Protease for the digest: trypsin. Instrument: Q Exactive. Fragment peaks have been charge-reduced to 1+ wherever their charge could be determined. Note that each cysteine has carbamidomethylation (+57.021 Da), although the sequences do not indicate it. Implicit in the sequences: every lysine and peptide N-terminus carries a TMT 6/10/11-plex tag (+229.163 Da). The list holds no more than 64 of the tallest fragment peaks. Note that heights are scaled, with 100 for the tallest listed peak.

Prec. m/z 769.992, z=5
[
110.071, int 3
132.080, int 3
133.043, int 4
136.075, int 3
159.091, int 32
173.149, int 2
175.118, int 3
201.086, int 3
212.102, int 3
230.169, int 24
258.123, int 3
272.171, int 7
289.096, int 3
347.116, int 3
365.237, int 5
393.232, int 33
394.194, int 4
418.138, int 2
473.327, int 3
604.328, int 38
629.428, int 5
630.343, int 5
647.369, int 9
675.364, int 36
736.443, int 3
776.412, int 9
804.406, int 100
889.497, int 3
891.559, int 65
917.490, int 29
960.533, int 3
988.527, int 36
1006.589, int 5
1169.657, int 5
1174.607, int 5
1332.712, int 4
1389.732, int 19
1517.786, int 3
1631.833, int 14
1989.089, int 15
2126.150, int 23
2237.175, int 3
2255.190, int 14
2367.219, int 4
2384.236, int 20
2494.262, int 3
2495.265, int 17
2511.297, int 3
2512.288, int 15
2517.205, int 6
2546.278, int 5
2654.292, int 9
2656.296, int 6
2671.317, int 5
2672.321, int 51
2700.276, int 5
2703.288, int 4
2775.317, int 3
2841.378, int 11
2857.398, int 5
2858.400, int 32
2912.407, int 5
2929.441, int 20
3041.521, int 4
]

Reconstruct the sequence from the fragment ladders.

At charge 5+, a precursor m/z of 769.992 gives a neutral mass of 3844.924 Da.

y ladder (C-terminus first), start = water + proton (19.018):
y1 175.118: +156.100 = R
y2 272.171: +97.053 = P
y3 629.428: +357.257 = K(+229.16)
y5 891.559: +262.131 = perhaps V + Y (order unknown)
y6 1006.589: +115.030 = D
y7 1169.657: +163.068 = Y
y8 1332.712: +163.055 = Y
y9 1389.732: +57.020 = G
y10 1517.786: +128.054 = Q
y11 1631.833: +114.047 = N
y12 1989.089: +357.256 = K(+229.16)
y13 2126.150: +137.061 = H
y14 2255.190: +129.040 = E
y15 2384.236: +129.046 = E
y16 2512.288: +128.052 = Q
y17 2672.321: +160.033 = C(+57.02)
y18 2858.400: +186.079 = W
y19 2929.441: +71.041 = A
MH+ - last y ion: 916.49 = a stretch of undetermined residues

b ions: N-terminus first, starting mass one proton (1.007):
b1 393.232: +392.225 = Y with the terminal +229.16
b3 604.328: +211.096 = perhaps N + P (order unknown)
b4 675.364: +71.036 = A
b5 804.406: +129.042 = E
b6 917.490: +113.084 = L/I
b7 988.527: +71.037 = A
b8 1174.607: +186.080 = W

That gives Y[211.096]AELAWCQEEHKNQGYYD[262.131]KPR; these steps do not settle the rest. L stands for leucine or isoleucine, which have the same mass.

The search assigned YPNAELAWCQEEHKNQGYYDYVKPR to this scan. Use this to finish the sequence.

211.096 Da is PN, whose residues add up to 211.096.
262.131 Da is YV, whose residues add up to 262.132.
The peptide's calculated mass is 3844.924 Da.

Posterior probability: 0.99
Fragment matches: Imm-H 110.07; Imm-C(cam) 133.04; Imm-Y 136.08; Imm-W 159.09; y1 175.12; int. AE 201.09; int. PN 212.10; cleaved tag 230.17; int. AW 258.12; y2 272.17; int. CQ 289.10; int. WC 347.12; a1 365.24; b1 393.23; int. CQE 418.14; b3 604.33; y3 629.43; a4 647.37; b4 675.36; a5 776.41; b5 804.41; a6 889.50; y5 891.56; b6 917.49; a7 960.53; b7 988.53; y6 1006.59; y7 1169.66; b8 1174.61; y8 1332.71; y9 1389.73; y10 1517.79; y11 1631.83; y12 1989.09; y13 2126.15; y14-18 2237.18; y14 2255.19; y15-17 2367.22; y15 2384.24; y16-18 2494.26; y16-17 2495.27; y16 2512.29; y17-18 2654.29; y17 2672.32; y18-17 2841.38; y18 2858.40; y19-17 2912.41; y19 2929.44